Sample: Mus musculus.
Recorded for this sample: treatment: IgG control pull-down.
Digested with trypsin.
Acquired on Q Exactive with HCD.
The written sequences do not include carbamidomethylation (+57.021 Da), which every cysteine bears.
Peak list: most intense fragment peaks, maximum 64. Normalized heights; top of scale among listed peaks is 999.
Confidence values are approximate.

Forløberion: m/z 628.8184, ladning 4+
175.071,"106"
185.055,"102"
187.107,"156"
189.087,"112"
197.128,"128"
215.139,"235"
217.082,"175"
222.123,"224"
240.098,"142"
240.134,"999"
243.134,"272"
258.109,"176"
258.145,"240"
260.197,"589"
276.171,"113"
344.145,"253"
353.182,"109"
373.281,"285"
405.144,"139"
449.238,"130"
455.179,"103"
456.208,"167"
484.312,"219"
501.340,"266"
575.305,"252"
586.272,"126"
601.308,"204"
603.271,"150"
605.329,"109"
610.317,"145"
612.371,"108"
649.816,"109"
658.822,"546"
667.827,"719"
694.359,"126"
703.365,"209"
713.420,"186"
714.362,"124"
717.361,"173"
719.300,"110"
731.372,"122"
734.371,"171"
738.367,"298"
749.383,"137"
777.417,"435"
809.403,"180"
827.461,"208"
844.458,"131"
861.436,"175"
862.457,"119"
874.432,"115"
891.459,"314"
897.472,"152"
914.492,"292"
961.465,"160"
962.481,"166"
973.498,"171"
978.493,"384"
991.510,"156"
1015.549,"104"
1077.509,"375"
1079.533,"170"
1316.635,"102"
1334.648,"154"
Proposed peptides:
1. EKSEFKLELDDVTSNM(+15.99)EQIIK (99%)
Modifications: oxidation on M16
Monoisotopic mass: 2511.2414 Da
Error: +1.2 ppm
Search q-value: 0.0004
Observed mass: 2511.244 Da
Order not shown by the fragments: E1-K2, S3-K6, L7-E8, L9-D10, M16-E17, I20-K21
Peak annotations: 260.197 y2 +IK, 373.281 y3 +I, 501.340 y4 +Q, 777.417 y6 +M(+15.99)E, 891.459 y7 +N, 978.493 y8 +S, 1079.533 y9 +T, 258.145 b2 +EK, 749.383 b6, 991.510 b8 +LE, 610.317 b10²⁺ +LD, 1334.648 b11 +D, 667.827 b11²⁺, 717.361 b12²⁺ +V, 484.312 y4-NH3, 612.371 y5-H2O, 713.420 y6-CH4SO, 827.461 y7-CH4SO, 874.432 y7-NH3, 914.492 y8-CH4SO, 961.465 y8-NH3, 240.134 b2-H2O, 456.208 b4-H2O, 603.271 b5-H2O, 731.372 b6-H2O, 844.458 b7-H2O, 973.498 b8-H2O, 601.308 b10-H2O²⁺, 1316.635 b11-H2O, 658.822 b11-H2O²⁺, 189.087 internal TS, 215.139 internal LE-CO, 217.082 internal SE, 240.098 internal EQ-H2O, 243.134 internal LE, 258.109 internal EQ, 276.171 internal FK, 344.145 internal LDD, 405.144 internal M(+15.99)EQ